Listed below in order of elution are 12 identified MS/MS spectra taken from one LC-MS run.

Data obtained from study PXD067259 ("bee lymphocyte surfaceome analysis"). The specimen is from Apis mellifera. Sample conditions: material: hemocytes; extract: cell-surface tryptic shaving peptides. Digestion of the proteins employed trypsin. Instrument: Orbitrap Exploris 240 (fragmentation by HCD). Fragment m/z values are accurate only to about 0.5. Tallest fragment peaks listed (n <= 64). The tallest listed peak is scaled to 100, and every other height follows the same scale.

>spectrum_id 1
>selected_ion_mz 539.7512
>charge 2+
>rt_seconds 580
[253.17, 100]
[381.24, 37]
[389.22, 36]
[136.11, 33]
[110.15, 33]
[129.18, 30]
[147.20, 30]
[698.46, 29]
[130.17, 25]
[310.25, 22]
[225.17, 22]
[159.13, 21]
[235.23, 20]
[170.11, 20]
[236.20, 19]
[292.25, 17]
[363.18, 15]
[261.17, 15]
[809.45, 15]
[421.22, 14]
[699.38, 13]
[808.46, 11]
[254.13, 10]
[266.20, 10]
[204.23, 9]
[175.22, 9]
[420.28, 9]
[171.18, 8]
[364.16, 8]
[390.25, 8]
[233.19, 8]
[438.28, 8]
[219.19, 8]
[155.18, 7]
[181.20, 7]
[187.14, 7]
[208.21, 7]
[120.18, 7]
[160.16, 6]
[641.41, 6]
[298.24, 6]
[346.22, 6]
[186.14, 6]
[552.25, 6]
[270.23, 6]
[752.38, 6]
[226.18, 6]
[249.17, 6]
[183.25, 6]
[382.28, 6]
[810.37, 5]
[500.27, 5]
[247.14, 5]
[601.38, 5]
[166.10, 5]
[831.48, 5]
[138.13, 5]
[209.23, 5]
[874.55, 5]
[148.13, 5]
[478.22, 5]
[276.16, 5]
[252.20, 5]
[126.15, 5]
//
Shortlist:
1. DHQPYQYK	99%
PTMs: none | Elemental formula: C49H67N13O15 | Calculated monoisotopic mass: 1077.4880 Da | Matched intensity: 58% | Backbone bonds with an ion: 6 of 7 | Order not fixed by the main ion series: D1-H2
Marked peaks: 253.17 (b2), 381.24 (b3), 136.11 (Imm-Y), 110.15 (Imm-H), 129.18 (y1-H2O), 147.20 (y1), 698.46 (y5), 310.25 (y2), 225.17 (a2), 235.23 (b2-H2O), 292.25 (y2-H2O), 363.18 (b3-H2O), 809.45 (y6-NH3), 421.22 (y3-NH3), 699.38 (y5 13C), 808.46 (y6-H2O), 420.28 (y3-H2O), 438.28 (y3), 641.41 (b5), 752.38 (b6-NH3), 382.28 (b3 13C), 810.37 (y6-NH3 13C), 601.38 (y4), 478.22 (b4)

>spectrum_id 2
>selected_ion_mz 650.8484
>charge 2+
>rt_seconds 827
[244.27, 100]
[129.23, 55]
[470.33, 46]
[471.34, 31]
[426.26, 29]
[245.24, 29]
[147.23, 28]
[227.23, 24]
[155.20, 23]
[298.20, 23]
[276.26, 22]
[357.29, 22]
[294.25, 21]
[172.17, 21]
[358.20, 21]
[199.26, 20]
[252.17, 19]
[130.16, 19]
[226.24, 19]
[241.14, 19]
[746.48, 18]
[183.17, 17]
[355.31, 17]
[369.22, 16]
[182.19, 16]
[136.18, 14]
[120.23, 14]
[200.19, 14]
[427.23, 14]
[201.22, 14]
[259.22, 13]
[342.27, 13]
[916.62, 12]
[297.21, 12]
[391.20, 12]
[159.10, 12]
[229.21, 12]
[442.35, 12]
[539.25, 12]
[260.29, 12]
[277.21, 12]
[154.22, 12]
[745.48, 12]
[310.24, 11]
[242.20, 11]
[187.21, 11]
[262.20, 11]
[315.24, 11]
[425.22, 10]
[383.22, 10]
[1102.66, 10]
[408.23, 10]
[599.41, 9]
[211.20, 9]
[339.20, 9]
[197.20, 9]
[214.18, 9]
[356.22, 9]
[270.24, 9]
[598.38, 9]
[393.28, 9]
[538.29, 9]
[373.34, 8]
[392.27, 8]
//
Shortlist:
1. QADAGIFKPEPK	99%
PTMs: none | Elemental formula: C59H93N15O18 | Calculated monoisotopic mass: 1299.6823 Da | Matched intensity: 46% | Backbone bonds with an ion: 7 of 11 | Order not fixed by the main ion series: Q1-D3, A4-I6
Marked peaks: 244.27 (y2), 129.23 (y1-H2O), 470.33 (y4), 426.26 (b5-NH3), 147.23 (y1), 227.23 (y2-NH3), 298.20 (b3-NH3), 172.17 (a2), 226.24 (y2-H2O), 183.17 (b2-NH3), 355.31 (y3-H2O), 369.22 (b4-NH3), 182.19 (b2-H2O), 120.23 (Imm-F), 297.21 (b3-H2O), 539.25 (b6-NH3), 745.48 (y6), 315.24 (b3), 425.22 (b5-H2O), 598.38 (y5), 538.29 (b6-H2O), 373.34 (y3)

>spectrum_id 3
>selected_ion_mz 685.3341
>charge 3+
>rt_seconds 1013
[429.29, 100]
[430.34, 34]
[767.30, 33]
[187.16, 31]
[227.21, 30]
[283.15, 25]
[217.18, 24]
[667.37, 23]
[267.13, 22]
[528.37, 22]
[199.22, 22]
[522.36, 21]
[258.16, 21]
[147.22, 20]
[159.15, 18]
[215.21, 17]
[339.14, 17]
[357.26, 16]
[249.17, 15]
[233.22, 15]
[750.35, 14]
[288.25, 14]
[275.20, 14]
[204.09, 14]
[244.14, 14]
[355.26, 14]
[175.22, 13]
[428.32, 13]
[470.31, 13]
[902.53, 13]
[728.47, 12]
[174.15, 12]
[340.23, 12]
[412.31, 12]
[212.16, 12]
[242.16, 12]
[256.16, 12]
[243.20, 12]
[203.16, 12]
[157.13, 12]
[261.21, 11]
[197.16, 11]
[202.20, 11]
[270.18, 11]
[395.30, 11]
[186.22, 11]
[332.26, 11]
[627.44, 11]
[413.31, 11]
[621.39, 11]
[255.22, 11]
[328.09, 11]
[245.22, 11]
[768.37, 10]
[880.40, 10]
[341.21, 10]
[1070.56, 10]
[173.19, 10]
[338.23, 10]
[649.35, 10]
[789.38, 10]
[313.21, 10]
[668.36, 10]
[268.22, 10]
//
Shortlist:
1. EHQENELATGESTVVPGQK isolated at M+1	99%
PTMs: none | Elemental formula: C85H137N25O34 | Calculated monoisotopic mass: 2051.9760 Da | Matched intensity: 37% | Backbone bonds with an ion: 11 of 18 | Order not fixed by the main ion series: E1-H2, E4-E6, A8-S12
Marked peaks: 429.29 (y4), 430.34 (y4 13C), 767.30 (b6), 267.13 (b2), 528.37 (y5), 258.16 (y2-NH3), 147.22 (y1), 215.21 (y4++), 249.17 (b2-H2O), 750.35 (b6-NH3), 275.20 (y2), 728.47 (y7), 395.30 (b3), 332.26 (y3), 627.44 (y6), 768.37 (b6 13C), 880.40 (b7)

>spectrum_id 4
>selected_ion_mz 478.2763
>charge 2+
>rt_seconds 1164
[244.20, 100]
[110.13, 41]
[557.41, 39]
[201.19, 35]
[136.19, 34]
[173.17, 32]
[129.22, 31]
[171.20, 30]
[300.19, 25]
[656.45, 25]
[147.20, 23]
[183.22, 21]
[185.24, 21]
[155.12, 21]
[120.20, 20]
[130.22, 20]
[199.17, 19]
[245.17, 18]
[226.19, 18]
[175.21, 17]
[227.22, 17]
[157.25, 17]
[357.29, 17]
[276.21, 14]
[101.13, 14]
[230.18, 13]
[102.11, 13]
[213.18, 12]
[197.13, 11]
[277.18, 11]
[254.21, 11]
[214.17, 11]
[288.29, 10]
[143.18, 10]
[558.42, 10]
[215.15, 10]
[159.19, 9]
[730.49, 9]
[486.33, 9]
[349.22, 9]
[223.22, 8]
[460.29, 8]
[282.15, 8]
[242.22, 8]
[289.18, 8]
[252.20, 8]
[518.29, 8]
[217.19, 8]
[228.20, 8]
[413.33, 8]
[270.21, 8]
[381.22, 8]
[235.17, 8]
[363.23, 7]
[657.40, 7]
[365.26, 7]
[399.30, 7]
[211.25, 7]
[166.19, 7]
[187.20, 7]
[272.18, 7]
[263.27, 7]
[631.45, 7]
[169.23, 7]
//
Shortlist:
1. EAVVAELPK	99%
PTMs: none | Elemental formula: C43H74N10O14 | Calculated monoisotopic mass: 954.5386 Da | Matched intensity: 42% | Backbone bonds with an ion: 7 of 8 | Order not fixed by the main ion series: E1-A2
Marked peaks: 244.20 (y2), 557.41 (y5), 201.19 (b2), 173.17 (a2), 129.22 (y1-H2O), 300.19 (b3), 656.45 (y6), 147.20 (y1), 183.22 (b2-H2O), 226.19 (y2-H2O), 357.29 (y3), 558.42 (y5 13C), 486.33 (y4), 282.15 (b3-H2O), 381.22 (b4-H2O), 657.40 (y6 13C), 399.30 (b4), 272.18 (a3)

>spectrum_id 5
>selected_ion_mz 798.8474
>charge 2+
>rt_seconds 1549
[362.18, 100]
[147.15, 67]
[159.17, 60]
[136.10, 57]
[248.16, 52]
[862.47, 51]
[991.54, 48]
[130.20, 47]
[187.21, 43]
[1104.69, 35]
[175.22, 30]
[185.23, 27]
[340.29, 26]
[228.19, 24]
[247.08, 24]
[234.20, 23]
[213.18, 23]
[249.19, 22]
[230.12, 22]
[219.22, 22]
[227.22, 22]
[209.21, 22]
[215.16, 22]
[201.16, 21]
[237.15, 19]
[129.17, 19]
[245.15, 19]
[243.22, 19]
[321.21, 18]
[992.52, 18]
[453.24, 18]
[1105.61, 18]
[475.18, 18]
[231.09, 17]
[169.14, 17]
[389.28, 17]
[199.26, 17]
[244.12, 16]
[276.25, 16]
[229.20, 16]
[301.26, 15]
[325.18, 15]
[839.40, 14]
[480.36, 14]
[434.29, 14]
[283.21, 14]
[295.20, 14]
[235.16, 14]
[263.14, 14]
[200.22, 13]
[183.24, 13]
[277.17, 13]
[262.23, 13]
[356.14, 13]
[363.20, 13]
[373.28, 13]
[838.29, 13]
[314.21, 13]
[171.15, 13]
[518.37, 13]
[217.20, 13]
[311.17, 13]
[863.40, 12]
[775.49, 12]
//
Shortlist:
1. MDDMLESQEELTR	99%
PTMs: none | Elemental formula: C63H105N17O27S2 | Calculated monoisotopic mass: 1595.6807 Da | Matched intensity: 30% | Backbone bonds with an ion: 10 of 12 | Order not fixed by the main ion series: M1-D2, Q8-E9
Marked peaks: 362.18 (b3), 862.47 (y7), 991.54 (y8), 1104.69 (y9), 175.22 (y1), 247.08 (b2), 219.22 (a2), 992.52 (y8 13C), 1105.61 (y9 13C), 475.18 (b4-H2O), 389.28 (y3), 276.25 (y2), 363.20 (b3 13C), 518.37 (y4), 863.40 (y7 13C), 775.49 (y6)

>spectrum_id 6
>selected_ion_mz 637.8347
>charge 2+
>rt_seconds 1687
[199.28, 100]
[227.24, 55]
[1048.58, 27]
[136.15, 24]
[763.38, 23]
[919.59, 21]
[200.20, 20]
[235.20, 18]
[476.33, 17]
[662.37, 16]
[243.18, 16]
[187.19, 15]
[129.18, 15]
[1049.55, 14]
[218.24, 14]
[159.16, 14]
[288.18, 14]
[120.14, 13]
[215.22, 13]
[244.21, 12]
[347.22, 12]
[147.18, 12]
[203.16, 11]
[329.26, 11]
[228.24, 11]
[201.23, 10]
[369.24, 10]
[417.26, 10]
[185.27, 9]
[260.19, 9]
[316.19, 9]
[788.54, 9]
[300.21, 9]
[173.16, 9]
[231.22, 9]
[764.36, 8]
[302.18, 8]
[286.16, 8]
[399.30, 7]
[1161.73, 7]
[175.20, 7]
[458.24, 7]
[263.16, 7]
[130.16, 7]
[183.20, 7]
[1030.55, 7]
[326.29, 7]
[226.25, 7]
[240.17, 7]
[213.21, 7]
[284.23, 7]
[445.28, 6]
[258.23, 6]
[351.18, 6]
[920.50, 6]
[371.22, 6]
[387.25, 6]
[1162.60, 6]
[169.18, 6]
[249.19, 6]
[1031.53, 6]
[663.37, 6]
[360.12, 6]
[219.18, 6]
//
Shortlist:
1. ILEGVTWEEAK	99%
PTMs: none | Elemental formula: C58H91N13O19 | Calculated monoisotopic mass: 1273.6554 Da | Matched intensity: 50% | Backbone bonds with an ion: 9 of 10 | Order not fixed by the main ion series: G4-V5
Marked peaks: 199.28 (a2), 227.24 (b2), 1048.58 (y9), 763.38 (y6), 919.59 (y8), 476.33 (y4), 662.37 (y5), 129.18 (y1-H2O), 1049.55 (y9 13C), 218.24 (y2), 159.16 (Imm-W), 347.22 (y3), 147.18 (y1), 329.26 (y3-H2O), 764.36 (y6 13C), 1161.73 (y10), 458.24 (y4-H2O), 1030.55 (y9-H2O), 920.50 (y8 13C), 1162.60 (y10 13C), 663.37 (y5 13C)

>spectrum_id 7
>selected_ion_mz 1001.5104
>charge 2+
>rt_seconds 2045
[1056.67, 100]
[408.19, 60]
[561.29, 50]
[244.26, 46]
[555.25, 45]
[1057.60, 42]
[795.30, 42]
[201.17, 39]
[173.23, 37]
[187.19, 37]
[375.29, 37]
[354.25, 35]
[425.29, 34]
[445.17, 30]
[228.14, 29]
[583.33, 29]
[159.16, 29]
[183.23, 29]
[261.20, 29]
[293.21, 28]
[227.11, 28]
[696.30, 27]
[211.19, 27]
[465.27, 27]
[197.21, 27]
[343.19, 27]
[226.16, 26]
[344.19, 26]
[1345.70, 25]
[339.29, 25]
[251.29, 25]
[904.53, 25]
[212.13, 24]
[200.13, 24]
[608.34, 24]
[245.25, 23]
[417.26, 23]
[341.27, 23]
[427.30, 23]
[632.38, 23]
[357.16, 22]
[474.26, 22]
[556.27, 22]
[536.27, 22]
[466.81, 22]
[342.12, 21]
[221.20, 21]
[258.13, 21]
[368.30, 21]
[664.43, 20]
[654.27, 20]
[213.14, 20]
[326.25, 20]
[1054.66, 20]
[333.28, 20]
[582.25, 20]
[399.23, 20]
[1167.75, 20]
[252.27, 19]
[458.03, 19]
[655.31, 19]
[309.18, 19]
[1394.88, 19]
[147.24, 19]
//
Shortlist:
1. SLYEDPIQPQQAASVVEK	90%
PTMs: none | Elemental formula: C88H140N22O31 | Calculated monoisotopic mass: 2001.0055 Da | Matched intensity: 28% | Backbone bonds with an ion: 8 of 17 | Order not fixed by the main ion series: S1-L2, Y3-D5, P6-Q8, P9-A12, V16-E17
Marked peaks: 1056.67 (y10), 561.29 (y5), 1057.60 (y10 13C), 201.17 (b2), 173.23 (a2), 375.29 (y3), 183.23 (b2-H2O), 465.27 (a4), 608.34 (b5), 632.38 (y6), 357.16 (y3-H2O), 474.26 (y4), 258.13 (y2-H2O), 1394.88 (y13), 147.24 (y1)

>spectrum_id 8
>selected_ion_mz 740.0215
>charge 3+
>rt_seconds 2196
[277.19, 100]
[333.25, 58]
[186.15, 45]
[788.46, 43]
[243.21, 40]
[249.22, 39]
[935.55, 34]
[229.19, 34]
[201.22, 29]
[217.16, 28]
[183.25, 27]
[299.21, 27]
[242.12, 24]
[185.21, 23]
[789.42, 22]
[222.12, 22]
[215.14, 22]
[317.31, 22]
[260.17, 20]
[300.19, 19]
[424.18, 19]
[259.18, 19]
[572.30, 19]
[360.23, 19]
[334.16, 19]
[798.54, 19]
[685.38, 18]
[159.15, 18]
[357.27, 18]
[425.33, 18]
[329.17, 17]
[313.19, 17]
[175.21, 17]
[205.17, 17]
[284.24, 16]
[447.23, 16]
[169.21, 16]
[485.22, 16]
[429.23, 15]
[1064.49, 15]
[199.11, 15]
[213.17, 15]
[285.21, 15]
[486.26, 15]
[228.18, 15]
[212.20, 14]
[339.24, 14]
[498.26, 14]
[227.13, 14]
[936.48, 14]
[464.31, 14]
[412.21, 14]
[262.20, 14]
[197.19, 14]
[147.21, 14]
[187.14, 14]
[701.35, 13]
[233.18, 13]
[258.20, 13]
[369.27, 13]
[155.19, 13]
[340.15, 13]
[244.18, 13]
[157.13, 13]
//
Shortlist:
1. KEEVQALSGPNEFSEFYSR isolated at M+1	99%
PTMs: none | Elemental formula: C98H145N25O34 | Calculated monoisotopic mass: 2216.0386 Da | Matched intensity: 19% | Backbone bonds with an ion: 10 of 18 | Order not fixed by the main ion series: K1-E2, E3-A6, S8-N11, F16-Y17
Marked peaks: 788.46 (y6), 935.55 (y7), 789.42 (y6 13C), 572.30 (y4), 798.54 (b7), 685.38 (b6), 175.21 (y1), 1064.49 (y8), 936.48 (y7 13C), 262.20 (y2), 701.35 (y5), 258.20 (b2), 369.27 (b3-H2O)

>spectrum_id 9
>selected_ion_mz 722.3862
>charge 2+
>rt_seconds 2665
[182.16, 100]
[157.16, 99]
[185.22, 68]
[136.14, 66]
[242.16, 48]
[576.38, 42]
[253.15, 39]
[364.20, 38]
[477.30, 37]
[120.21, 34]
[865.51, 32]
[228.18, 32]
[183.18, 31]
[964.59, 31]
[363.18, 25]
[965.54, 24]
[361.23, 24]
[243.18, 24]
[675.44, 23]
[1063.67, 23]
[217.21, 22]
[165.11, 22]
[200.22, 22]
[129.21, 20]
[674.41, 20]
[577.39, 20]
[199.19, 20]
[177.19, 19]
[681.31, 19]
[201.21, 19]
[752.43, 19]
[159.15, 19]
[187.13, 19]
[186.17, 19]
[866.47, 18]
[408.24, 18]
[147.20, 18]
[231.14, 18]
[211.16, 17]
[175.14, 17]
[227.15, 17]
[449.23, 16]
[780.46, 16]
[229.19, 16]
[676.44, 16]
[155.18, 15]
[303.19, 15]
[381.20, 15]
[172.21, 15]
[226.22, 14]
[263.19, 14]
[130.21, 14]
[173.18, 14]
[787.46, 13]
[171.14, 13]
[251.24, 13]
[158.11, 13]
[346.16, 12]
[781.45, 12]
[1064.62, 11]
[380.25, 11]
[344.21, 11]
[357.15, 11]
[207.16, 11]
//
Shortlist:
1. ALGFPEHLVVQAY	99%
PTMs: none | Elemental formula: C69H102N16O18 | Calculated monoisotopic mass: 1442.7558 Da | Matched intensity: 46% | Backbone bonds with an ion: 8 of 12 | Order not fixed by the main ion series: A1-L2, F4-H7
Marked peaks: 182.16 (y1), 157.16 (a2), 185.22 (b2), 136.14 (Imm-Y), 242.16 (b3), 253.15 (y2), 364.20 (y3-NH3), 120.21 (Imm-F), 865.51 (b8), 964.59 (b9), 363.18 (y3-H2O), 361.23 (a4), 675.44 (y6-NH3), 1063.67 (b10), 752.43 (b7), 866.47 (b8 13C), 381.20 (y3), 1064.62 (b10 13C)

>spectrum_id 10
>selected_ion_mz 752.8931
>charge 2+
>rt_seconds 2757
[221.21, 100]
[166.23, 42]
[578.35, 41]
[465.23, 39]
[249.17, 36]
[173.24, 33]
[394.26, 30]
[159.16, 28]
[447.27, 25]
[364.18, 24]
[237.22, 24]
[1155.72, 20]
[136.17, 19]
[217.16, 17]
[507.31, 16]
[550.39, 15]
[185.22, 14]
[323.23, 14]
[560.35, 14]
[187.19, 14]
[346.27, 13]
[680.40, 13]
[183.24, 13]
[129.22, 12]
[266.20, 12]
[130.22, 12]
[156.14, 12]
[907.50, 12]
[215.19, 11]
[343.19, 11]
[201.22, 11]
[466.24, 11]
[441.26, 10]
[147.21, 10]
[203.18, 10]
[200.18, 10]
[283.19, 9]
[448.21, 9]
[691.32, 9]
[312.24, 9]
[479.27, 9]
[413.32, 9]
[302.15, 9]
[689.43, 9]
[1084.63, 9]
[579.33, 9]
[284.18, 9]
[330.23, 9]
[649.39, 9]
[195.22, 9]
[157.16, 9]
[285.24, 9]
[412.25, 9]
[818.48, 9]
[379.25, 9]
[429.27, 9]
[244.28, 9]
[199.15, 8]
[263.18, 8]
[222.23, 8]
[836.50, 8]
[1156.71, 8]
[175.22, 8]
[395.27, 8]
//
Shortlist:
1. TFDTIIAGHQAIAF	99%
PTMs: none | Elemental formula: C70H105N17O20 | Calculated monoisotopic mass: 1503.7722 Da | Matched intensity: 45% | Backbone bonds with an ion: 9 of 13 | Order not fixed by the main ion series: T1-F2, A7-Q10
Marked peaks: 221.21 (a2), 166.23 (y1), 578.35 (b5), 465.23 (b4), 249.17 (b2), 447.27 (b4-H2O), 364.18 (b3), 237.22 (y2), 1155.72 (b11), 550.39 (a5), 560.35 (b5-H2O), 346.27 (b3-H2O), 466.24 (b4 13C), 448.21 (b4-H2O 13C), 691.32 (b6), 1084.63 (b10), 579.33 (b5 13C), 1156.71 (b11 13C)

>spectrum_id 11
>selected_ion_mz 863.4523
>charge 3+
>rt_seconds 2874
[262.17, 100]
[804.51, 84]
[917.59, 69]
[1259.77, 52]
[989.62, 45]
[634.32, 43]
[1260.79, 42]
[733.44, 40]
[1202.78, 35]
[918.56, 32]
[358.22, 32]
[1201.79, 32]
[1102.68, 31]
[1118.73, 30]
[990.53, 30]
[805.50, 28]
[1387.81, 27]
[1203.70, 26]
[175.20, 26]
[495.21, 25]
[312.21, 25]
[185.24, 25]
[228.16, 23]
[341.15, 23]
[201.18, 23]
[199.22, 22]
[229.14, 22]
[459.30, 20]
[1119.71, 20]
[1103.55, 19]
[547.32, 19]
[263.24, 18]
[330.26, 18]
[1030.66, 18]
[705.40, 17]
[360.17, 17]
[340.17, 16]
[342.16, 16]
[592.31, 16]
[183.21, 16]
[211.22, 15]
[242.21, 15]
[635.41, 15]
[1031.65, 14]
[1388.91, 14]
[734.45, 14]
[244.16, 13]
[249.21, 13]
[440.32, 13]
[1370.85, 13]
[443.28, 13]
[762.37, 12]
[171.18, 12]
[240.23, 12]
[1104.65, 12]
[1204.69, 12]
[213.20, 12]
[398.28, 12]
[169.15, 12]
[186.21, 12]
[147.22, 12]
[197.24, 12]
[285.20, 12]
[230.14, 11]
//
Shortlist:
1. N(+0.98)GGPQHLGVQLVQGGDIIAVSAVDSR	85%
2. NGGPQ(+0.98)HLGVQLVQGGDIIAVSAVDSR	10%
PTMs: deamidation on N1 | Elemental formula: C110H182N34O38 | Calculated monoisotopic mass: 2587.3354 Da | Matched intensity: 60% | Backbone bonds with an ion: 16 of 25 | Order not fixed by the main ion series: N1-H6, V9-Q10, G15-D16, A22-D24
Marked peaks (first sequence): 262.17 (y2), 804.51 (y8), 917.59 (y9), 1259.77 (y13), 989.62 (b10), 634.32 (y6), 1260.79 (y13 13C), 733.44 (y7), 1202.78 (y12), 918.56 (y9 13C), 1201.79 (b12), 1102.68 (b11), 990.53 (b10 13C), 805.50 (y8 13C), 1387.81 (y14), 1203.70 (y12 13C), 175.20 (y1), 459.30 (y4-NH3 or y9++), 1103.55 (b11 13C), 547.32 (y5), 1030.66 (y10), 705.40 (b7), 592.31 (b6), 635.41 (y6 13C), 1031.65 (y10 13C), 1388.91 (y14 13C), 762.37 (b8), 213.20 (b3-NH3)

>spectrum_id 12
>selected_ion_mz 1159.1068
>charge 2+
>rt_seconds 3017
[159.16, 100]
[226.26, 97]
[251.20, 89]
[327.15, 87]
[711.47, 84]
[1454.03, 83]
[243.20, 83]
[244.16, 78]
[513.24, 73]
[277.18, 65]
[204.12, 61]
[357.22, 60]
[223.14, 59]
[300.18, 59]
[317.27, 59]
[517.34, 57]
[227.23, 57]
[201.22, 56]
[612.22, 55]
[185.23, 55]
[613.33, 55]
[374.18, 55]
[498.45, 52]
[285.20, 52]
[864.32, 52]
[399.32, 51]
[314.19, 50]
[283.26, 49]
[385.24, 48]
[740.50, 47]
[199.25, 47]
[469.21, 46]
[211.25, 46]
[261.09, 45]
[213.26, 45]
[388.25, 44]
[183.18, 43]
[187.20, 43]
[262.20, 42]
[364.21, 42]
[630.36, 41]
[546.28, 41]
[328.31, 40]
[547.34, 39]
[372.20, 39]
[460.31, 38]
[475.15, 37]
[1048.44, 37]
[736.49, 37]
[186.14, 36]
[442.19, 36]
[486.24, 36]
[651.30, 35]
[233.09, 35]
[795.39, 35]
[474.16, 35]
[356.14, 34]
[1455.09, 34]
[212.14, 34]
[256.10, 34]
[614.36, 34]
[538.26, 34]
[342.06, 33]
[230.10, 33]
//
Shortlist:
1. SYIEGWQPTQADVVILEALGK	90%
PTMs: none | Elemental formula: C106H165N25O33 | Calculated monoisotopic mass: 2316.2002 Da | Matched intensity: 25% | Backbone bonds with an ion: 9 of 20 | Order not fixed by the main ion series: S1-Y2, E4-W6, P8-I15, G20-K21
Marked peaks: 159.16 (Imm-W), 251.20 (b2), 1454.03 (y14), 204.12 (y2), 223.14 (a2), 317.27 (y3), 517.34 (y5), 864.32 (b7), 388.25 (y4), 364.21 (b3), 630.36 (y6), 736.49 (b6), 233.09 (b2-H2O), 1455.09 (y14 13C)